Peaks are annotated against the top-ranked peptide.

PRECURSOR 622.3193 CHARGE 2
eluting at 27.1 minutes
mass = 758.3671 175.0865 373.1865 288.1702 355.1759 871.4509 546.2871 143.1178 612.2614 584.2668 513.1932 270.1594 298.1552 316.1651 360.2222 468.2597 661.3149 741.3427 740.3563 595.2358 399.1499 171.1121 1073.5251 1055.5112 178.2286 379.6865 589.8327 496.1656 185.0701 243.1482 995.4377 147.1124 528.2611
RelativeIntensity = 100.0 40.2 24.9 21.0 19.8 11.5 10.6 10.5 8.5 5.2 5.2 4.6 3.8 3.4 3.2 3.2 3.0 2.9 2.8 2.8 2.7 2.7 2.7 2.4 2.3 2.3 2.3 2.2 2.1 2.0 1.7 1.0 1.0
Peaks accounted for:
147.11	y1 +K
360.22	y3 +NV
546.29	y5 +GE
661.31	y6 +D
758.37	y7 +P
379.69	y7^2
871.45	y8 +I
1073.53	y9 +W[Oxidation]
171.11	b2 +GI
373.19	b3 +W[Oxidation]
740.36	y7-H2O
741.34	y7-NH3
1055.51	y9-H2O
528.26	y9-H2O^2
355.18	b3-H2O
468.26	b4-H2O
143.12	a2
288.17	int IW[Oxidation]-CO
316.17	int IW[Oxidation]
399.15	int PDGE
513.19	int PDGEN
612.26	int PDGENV
Ranked matches:
1. GIW[Oxidation]IPDGENVK (confidence 90%)
Modifications: oxidation on W3
Formula: C56H86N14O18
Theoretical neutral mass: 1242.6245 Da
Precursor mass error: -0.3 ppm
Share of listed intensity explained: 78%
Bond coverage: 7 of 10
Protein match: Receptor tyrosine-protein kinase erbB-2 (ERBB2, P04626)
Location: 737-747
Taxon: Homo sapiens
Measured neutral mass: 1242.624 Da

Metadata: The sample analysed here came from Homo sapiens. The sample: material: ErbB2 immunoprecipitate, gel band. The digestion used trypsin. Instrument: Orbitrap Fusion (fragmentation by HCD).